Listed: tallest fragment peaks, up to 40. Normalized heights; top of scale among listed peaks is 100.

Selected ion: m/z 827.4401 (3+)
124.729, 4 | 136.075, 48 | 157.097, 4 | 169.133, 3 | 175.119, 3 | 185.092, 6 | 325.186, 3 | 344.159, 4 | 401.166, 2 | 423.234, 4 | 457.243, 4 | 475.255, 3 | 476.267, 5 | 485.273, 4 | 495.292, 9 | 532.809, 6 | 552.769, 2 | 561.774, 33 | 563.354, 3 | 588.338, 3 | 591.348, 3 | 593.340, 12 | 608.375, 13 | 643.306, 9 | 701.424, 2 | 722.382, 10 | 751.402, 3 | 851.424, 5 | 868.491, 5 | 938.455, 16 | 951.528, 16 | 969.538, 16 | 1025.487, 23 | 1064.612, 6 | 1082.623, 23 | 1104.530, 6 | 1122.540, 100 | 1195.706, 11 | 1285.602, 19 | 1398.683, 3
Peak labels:
y1: 175.119
y3: 423.234
y5: 593.340
y6: 722.382
y7: 851.424
y8: 938.455
y9: 1025.487
y10: 1122.540
y10²⁺: 561.774
y11: 1285.602
y11²⁺: 643.306
y12: 1398.683
b5: 495.292
b6: 608.375
b8: 868.491
b9: 969.538
b10: 1082.623
b11: 1195.706
y10-H2O: 1104.530
y10-H2O²⁺: 552.769
b6-NH3: 591.348
b9-H2O: 951.528
b10-H2O: 1064.612
PS-CO internal: 157.097
PS internal: 185.092
PVQ internal: 325.186
PSSE internal: 401.166
LPYT internal: 475.255
PYTLL internal: 588.338
PYTLLY internal: 751.402
immonium Y: 136.075
Hits: {"LGPVQLPYTLLYPSSEEGLTFR": "99%"}
PTMs: none; Monoisotopic mass: 2479.2999 Da; Error: -0.6 ppm; Share of listed intensity explained: 92%; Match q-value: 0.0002; Precursor neutral mass: 2479.298 Da; Order taken from the database: L1-Q5, P7-Y8, G18-L19, T20-F21

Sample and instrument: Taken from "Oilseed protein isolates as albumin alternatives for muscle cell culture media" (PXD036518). Sample conditions: organism: Glycine max; material: soybean protein isolate; extract: alkaline extraction, acid precipitation, soluble at pH 7.2, ultrafiltration 3 kDa. Cleavage enzyme: trypsin. Peptides were fragmented with HCD and the spectra were recorded on Orbitrap Exploris 480.